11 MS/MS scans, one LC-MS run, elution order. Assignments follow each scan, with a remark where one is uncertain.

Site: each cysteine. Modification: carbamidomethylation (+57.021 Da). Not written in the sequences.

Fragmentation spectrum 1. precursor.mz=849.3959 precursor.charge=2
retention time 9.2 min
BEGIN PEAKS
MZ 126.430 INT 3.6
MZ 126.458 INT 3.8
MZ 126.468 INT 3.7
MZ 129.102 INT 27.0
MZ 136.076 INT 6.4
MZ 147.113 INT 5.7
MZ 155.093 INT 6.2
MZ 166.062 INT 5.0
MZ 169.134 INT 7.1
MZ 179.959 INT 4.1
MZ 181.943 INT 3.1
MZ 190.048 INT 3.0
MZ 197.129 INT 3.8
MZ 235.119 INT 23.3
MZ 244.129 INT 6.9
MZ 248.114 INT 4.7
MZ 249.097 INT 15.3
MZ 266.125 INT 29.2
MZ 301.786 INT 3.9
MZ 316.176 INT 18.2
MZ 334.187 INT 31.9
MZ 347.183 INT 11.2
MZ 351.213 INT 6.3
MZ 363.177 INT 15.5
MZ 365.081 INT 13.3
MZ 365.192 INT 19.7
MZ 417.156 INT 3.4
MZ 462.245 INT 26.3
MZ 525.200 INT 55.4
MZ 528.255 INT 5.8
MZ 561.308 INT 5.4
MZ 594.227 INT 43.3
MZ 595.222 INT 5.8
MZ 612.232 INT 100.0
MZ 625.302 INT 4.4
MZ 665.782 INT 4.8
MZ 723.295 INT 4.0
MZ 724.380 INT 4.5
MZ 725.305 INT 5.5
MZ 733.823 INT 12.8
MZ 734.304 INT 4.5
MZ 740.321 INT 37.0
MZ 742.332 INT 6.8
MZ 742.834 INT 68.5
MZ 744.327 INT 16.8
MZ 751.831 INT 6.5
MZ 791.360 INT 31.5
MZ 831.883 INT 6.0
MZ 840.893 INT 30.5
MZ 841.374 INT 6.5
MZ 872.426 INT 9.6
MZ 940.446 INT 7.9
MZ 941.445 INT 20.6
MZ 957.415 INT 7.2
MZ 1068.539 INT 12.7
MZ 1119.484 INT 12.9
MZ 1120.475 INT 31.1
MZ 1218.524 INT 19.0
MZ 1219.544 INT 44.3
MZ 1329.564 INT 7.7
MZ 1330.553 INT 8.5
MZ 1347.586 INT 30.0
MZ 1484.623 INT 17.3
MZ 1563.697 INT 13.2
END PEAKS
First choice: unidentified
Precursor neutral mass: 1696.777 Da

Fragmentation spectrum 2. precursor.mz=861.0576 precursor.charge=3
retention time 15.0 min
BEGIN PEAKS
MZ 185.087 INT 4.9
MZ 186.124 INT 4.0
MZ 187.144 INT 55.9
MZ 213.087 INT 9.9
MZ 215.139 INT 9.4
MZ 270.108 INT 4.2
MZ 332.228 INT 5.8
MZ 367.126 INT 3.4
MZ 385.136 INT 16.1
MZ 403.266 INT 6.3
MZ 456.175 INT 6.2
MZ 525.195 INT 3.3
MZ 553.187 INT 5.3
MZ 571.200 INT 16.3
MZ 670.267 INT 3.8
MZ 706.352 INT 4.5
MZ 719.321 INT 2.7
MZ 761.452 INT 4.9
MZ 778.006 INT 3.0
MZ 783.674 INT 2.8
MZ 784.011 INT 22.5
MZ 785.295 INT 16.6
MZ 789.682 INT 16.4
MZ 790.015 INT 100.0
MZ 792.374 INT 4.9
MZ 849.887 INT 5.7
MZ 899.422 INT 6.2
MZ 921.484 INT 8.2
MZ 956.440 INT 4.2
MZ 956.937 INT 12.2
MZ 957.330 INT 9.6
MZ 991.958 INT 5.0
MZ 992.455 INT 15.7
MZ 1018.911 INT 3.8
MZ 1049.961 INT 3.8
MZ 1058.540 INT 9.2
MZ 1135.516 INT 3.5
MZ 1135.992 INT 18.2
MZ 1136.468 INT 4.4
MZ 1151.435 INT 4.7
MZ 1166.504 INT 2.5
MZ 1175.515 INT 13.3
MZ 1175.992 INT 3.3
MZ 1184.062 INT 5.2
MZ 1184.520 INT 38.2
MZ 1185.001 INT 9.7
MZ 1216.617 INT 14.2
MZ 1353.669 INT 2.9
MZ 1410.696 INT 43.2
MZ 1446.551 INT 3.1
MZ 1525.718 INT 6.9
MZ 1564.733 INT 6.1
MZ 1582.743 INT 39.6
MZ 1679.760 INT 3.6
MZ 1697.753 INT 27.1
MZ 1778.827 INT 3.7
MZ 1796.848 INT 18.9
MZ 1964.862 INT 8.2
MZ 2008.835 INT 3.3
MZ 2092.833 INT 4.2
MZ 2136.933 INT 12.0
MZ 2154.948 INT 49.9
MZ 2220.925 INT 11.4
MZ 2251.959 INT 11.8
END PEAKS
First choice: no confident match
Precursor neutral mass: 2580.151 Da

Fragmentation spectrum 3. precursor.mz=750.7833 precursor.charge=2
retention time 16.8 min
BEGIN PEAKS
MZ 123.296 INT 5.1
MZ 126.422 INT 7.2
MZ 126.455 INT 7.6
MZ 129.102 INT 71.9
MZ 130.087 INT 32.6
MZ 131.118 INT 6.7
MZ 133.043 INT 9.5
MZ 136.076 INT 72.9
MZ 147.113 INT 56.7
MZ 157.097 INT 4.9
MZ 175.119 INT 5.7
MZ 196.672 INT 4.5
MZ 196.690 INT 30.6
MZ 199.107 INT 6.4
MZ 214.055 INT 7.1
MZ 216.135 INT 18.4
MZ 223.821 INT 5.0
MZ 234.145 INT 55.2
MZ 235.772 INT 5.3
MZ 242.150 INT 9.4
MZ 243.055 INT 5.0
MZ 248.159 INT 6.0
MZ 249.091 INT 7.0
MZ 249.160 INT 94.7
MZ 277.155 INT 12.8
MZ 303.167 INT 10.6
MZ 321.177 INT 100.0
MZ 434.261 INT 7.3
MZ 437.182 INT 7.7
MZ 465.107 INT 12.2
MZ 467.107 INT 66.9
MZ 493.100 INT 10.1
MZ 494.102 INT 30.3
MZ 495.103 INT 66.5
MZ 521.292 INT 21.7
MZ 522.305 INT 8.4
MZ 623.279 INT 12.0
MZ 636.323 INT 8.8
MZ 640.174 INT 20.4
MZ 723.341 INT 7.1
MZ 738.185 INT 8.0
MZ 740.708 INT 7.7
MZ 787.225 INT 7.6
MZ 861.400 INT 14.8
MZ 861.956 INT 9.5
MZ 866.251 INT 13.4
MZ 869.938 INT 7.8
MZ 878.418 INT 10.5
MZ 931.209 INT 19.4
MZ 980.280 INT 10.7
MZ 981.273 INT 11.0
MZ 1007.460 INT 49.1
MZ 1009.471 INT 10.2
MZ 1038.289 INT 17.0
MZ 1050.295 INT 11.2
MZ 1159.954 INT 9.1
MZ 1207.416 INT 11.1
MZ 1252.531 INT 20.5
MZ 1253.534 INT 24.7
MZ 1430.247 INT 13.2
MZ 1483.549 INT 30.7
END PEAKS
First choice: no reliable match
Precursor neutral mass: 1499.552 Da

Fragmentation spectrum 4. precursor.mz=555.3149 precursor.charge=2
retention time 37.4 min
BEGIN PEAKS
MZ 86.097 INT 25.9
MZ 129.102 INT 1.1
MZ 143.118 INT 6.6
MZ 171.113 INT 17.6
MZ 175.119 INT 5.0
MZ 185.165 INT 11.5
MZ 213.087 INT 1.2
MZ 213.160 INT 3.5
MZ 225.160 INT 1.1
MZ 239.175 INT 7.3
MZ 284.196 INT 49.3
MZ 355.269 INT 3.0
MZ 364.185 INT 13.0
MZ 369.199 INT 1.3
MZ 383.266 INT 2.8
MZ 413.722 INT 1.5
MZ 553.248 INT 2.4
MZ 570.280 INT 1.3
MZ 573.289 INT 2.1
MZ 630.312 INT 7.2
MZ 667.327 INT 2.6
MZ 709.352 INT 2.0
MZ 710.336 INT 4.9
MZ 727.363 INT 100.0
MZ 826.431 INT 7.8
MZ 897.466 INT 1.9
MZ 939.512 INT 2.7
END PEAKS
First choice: none found
Precursor neutral mass: 1108.615 Da

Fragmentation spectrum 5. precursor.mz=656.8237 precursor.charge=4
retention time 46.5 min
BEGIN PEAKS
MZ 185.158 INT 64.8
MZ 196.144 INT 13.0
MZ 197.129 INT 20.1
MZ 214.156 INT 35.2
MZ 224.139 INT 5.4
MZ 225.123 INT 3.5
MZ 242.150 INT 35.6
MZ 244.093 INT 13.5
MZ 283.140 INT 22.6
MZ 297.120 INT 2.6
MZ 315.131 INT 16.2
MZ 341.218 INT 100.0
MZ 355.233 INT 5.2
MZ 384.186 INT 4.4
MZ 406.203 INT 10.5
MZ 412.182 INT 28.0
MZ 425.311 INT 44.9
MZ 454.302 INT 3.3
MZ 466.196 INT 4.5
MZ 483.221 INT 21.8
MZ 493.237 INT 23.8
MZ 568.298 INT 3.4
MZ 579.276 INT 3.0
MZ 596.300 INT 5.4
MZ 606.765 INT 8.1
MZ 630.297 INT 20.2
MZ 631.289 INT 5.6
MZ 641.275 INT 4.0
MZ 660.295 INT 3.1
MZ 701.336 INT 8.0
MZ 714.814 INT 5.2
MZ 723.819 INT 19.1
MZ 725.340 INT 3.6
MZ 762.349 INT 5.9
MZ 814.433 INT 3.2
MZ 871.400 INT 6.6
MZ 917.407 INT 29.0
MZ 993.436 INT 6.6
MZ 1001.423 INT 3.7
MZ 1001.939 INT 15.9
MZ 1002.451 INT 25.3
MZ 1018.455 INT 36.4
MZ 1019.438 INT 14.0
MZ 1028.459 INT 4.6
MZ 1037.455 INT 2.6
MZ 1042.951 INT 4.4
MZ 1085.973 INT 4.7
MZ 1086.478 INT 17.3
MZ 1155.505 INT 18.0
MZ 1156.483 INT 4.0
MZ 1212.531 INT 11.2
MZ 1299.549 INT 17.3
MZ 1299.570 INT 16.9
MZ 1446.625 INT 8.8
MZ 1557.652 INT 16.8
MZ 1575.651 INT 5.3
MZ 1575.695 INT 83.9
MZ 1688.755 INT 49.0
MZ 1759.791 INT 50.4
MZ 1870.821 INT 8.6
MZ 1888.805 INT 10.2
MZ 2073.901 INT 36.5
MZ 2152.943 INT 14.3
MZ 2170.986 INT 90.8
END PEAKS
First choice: unassigned
Precursor neutral mass: 2623.266 Da

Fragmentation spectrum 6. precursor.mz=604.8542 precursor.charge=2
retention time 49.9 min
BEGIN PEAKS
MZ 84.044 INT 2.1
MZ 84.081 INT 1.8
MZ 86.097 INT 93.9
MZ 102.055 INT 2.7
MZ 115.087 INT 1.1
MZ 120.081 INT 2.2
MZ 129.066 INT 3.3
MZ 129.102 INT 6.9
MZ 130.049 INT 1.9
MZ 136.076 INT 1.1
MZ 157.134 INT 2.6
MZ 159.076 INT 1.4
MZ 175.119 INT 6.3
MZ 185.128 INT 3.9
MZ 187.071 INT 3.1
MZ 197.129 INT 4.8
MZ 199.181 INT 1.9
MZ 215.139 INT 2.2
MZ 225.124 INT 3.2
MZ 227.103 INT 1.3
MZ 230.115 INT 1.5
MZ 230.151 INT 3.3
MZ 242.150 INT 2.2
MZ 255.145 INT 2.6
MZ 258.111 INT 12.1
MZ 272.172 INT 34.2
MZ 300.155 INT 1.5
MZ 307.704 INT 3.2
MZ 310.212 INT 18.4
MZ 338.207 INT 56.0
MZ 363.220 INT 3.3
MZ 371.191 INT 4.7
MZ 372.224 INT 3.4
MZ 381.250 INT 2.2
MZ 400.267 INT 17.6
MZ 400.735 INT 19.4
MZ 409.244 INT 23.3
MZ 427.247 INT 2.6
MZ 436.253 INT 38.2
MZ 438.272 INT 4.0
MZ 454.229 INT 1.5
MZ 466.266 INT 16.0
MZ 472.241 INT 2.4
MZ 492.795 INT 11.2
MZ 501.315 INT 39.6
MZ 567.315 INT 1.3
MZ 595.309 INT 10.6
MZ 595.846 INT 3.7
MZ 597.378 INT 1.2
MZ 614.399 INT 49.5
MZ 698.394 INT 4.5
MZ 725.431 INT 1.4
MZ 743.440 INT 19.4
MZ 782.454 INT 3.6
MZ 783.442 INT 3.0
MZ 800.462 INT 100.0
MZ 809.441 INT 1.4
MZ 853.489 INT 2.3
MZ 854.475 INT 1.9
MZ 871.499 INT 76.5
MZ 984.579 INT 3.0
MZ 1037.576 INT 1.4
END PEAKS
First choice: not identified
Precursor neutral mass: 1207.694 Da

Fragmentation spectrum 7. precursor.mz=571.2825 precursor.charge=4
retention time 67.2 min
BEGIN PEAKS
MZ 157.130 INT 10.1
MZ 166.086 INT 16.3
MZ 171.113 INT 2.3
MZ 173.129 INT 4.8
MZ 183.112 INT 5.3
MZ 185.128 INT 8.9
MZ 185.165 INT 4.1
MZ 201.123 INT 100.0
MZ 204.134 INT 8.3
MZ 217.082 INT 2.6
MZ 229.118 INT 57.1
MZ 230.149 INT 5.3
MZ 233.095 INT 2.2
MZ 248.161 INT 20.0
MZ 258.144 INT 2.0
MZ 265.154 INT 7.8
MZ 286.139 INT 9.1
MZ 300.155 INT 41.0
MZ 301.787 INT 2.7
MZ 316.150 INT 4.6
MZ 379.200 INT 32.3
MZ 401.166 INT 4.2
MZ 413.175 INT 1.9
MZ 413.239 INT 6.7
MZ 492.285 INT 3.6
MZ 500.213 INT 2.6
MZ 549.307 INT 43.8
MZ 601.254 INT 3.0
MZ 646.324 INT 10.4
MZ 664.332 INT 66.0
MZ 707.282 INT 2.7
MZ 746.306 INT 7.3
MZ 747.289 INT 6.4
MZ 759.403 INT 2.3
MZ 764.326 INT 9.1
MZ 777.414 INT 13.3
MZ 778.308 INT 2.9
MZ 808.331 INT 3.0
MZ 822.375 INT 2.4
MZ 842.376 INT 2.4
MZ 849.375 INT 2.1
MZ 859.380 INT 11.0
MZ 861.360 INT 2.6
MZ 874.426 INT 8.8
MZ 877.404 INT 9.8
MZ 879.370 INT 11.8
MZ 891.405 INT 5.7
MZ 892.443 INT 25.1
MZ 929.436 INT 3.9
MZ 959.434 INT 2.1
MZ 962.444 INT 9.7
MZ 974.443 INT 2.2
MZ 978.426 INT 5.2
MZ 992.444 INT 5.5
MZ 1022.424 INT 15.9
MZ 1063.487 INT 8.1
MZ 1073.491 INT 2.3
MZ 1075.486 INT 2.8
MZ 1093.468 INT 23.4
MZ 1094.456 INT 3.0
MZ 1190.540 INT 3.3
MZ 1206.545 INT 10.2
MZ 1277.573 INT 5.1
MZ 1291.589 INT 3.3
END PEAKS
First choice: no reliable match
Precursor neutral mass: 2281.101 Da

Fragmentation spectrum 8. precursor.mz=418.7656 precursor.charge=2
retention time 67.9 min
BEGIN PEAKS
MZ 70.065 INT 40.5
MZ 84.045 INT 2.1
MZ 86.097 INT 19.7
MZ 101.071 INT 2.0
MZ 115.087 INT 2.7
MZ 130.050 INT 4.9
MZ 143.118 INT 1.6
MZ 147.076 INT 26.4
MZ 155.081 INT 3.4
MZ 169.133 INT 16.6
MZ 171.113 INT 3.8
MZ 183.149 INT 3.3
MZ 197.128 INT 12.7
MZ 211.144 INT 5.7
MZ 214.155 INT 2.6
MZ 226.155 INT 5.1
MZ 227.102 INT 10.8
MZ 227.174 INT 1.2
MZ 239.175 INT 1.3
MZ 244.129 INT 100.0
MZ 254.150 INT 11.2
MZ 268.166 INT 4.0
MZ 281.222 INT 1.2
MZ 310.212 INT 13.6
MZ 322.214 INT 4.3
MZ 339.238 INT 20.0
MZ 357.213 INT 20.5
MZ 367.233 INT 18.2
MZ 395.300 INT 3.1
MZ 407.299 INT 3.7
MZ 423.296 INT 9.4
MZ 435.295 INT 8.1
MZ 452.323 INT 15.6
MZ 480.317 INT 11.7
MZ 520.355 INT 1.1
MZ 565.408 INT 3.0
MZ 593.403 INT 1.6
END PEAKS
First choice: no reliable match
Precursor neutral mass: 835.517 Da

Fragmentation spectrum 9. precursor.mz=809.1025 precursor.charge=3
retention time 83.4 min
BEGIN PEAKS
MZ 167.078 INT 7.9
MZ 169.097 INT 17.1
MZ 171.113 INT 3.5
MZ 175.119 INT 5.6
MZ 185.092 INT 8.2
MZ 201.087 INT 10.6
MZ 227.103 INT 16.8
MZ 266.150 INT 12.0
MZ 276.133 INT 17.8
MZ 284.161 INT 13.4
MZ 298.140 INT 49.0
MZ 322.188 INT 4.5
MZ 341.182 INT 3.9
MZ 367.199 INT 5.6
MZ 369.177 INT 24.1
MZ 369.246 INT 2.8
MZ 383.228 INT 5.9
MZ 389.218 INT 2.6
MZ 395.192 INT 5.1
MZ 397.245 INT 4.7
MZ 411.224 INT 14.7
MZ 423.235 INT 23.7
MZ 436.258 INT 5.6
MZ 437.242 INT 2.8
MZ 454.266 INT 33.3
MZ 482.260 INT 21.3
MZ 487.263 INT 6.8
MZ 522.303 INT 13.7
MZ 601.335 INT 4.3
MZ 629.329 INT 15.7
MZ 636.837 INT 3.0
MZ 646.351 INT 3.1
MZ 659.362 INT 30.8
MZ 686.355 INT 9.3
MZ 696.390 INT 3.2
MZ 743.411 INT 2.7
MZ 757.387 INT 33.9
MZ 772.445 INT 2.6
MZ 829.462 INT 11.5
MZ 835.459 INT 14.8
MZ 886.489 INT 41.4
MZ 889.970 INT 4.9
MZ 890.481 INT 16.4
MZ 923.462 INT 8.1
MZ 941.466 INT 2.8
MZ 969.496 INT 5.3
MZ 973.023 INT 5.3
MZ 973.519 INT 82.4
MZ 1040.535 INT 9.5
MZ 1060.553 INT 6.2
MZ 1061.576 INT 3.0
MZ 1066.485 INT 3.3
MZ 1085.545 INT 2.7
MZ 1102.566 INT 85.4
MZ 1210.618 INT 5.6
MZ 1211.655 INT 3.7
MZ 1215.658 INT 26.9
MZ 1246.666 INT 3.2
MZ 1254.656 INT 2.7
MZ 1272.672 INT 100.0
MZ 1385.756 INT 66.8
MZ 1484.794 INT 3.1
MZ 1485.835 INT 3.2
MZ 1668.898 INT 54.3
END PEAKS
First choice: none found
Precursor neutral mass: 2424.286 Da

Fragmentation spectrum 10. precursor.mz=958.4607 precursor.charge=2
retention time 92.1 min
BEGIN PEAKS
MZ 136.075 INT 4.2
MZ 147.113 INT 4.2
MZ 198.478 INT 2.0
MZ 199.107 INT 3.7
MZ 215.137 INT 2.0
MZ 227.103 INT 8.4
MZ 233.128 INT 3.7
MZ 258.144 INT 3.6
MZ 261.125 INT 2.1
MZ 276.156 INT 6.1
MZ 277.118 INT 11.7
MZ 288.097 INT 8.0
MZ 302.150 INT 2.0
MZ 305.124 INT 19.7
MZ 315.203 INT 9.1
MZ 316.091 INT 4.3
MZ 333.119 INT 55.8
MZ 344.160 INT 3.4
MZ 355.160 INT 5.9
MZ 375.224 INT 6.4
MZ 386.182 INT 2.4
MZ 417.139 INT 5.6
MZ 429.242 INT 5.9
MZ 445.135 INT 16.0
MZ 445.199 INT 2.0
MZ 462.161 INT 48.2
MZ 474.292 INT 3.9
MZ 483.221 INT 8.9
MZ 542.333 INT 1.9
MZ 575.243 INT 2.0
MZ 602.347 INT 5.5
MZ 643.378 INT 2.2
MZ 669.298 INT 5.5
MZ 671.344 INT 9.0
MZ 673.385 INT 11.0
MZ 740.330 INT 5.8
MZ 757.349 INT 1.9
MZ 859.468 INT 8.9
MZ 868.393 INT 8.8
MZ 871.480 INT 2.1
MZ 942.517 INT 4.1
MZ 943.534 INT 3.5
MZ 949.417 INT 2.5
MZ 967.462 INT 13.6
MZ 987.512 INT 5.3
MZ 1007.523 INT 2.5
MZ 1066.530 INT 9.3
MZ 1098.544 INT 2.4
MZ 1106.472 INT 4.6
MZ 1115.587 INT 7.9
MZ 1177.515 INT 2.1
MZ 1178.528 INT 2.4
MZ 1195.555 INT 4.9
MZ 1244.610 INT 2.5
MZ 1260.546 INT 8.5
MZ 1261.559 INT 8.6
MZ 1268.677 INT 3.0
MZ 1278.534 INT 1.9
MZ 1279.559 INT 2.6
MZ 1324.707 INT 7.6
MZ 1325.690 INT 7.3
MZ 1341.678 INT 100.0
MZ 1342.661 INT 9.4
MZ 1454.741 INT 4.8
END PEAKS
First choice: unidentified
Precursor neutral mass: 1914.907 Da
Part of the spectrum fits: HIATYEDEFATLAGDSSAPYTTYGPEVAEVTINPAK (4+), giving y1+ 147.113, y3+ 315.203, y4+ 429.242, y5+ 542.333, y6+ 643.378, b9+ 1106.472, b10+ 1177.515, y13+ 1324.707

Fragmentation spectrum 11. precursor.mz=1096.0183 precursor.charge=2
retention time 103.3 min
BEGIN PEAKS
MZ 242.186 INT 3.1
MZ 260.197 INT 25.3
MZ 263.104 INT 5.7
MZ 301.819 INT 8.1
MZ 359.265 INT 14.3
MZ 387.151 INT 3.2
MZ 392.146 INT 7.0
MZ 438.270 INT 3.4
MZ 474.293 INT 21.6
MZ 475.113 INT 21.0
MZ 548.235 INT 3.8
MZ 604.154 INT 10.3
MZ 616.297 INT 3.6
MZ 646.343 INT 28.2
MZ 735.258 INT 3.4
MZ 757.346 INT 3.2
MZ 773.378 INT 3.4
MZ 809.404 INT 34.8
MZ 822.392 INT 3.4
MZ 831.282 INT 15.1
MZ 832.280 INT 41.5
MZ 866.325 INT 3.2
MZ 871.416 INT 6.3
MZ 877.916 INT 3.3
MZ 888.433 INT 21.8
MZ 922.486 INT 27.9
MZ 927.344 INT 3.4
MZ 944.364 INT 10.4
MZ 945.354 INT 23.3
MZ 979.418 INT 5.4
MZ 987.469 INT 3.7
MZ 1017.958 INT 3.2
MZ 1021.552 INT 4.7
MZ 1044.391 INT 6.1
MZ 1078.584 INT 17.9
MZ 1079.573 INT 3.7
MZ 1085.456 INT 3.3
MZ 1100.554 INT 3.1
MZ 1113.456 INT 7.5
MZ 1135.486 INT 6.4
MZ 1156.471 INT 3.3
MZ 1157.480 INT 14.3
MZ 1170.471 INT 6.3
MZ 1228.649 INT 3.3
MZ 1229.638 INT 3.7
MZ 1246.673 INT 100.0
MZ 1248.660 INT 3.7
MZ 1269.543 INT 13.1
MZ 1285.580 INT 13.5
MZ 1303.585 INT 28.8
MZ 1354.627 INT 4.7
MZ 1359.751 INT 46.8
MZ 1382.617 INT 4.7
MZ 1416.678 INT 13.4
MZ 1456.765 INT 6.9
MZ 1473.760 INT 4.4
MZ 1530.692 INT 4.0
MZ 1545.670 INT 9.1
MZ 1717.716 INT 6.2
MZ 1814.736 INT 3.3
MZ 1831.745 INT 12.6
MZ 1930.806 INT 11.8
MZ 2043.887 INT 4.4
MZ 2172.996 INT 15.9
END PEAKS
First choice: unidentified
Precursor neutral mass: 2190.022 Da

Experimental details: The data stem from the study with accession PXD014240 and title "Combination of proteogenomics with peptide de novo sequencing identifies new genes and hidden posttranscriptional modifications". The sample analysed here came from Sordaria macrospora. Experimental condition: strain: R19027 (wild type); genotype: wild type; genome: PRJNA391581; material: mycelium; time: 7 days; medium: BMM liquid medium; method: trypsin digestion, pH 8. The protease here was trypsin.